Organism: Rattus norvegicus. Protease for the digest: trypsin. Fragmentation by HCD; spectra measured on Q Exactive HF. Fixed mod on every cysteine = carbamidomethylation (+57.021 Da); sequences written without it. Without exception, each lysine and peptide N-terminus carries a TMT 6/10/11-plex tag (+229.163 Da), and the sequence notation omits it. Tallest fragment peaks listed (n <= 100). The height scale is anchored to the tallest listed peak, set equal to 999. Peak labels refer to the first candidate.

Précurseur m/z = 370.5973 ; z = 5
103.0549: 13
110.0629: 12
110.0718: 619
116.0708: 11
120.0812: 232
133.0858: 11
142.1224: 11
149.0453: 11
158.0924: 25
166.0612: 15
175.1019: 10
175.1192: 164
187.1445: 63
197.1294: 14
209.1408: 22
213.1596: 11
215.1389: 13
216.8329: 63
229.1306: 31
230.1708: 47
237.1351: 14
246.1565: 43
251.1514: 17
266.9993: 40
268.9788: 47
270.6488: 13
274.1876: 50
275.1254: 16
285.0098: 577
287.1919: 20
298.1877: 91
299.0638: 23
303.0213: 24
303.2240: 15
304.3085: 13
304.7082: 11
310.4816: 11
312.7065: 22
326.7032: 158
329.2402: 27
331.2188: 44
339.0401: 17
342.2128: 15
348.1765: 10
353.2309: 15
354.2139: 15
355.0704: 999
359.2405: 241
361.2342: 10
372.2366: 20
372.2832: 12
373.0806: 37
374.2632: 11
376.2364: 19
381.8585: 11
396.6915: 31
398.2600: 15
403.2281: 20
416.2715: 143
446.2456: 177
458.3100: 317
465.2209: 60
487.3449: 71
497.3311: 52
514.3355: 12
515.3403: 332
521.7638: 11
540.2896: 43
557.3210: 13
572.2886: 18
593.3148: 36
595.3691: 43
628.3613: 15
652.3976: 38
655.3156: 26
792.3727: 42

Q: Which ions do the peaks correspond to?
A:
110.0718	immonium H
120.0812	immonium F
158.0924	y1-NH3+
175.1192	y1+
230.1708	tag ion
270.6488	y4++
274.1876	y2+
303.2240	a1+
310.4816	y7+++
331.2188	b1+
348.1765	y8+++
381.8585	y9+++
396.6915	y6++
403.2281	y3+
446.2456	b2+
465.2209	y7++
521.7638	y8++
540.2896	y4+
572.2886	y9++
593.3148	b3+
655.3156	y5+
792.3727	y6+

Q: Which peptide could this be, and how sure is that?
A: TDFLTLHHDHEVR
Match probability: 99%
Probable co-eluting peptide: VSVHVLAR (3+, m/z 370.57): y2+ 246.1565, y3+ 359.2405, b2+ 416.2715, y4+ 458.3100, b3+ 515.3403, y5+ 595.3691, b4+ 652.3976